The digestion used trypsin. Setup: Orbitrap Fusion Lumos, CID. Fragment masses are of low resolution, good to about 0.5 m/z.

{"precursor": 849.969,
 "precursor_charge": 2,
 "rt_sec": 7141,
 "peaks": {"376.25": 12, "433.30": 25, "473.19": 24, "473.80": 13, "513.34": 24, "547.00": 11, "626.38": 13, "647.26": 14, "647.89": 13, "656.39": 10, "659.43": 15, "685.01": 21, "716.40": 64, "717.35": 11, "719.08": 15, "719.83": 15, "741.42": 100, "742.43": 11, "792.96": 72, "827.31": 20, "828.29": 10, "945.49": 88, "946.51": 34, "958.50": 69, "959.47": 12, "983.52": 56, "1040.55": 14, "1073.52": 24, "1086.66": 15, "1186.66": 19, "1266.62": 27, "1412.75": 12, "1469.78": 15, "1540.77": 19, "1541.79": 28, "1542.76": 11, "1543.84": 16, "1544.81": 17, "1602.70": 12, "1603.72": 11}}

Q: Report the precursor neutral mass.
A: Neutral mass: 1697.923 Da; formula: (m/z − 1.00728) × 2.

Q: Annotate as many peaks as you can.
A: 376.25 = y1; 433.30 = y2; 513.34 = b3; 626.38 = b4; 659.43 = y4; 716.40 = y5; 717.35 = y5 isotope; 741.42 = b5; 742.43 = b5 isotope; 958.50 = y7; 959.47 = y7 isotope; 983.52 = b7; 1040.55 = b8; 1073.52 = y8; 1186.66 = y9; 1266.62 = b10; 1412.75 = y11

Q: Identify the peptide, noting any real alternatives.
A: [+229.1629]-GPEIDIEGPEGK[+229.1629]
Est. probability: 99%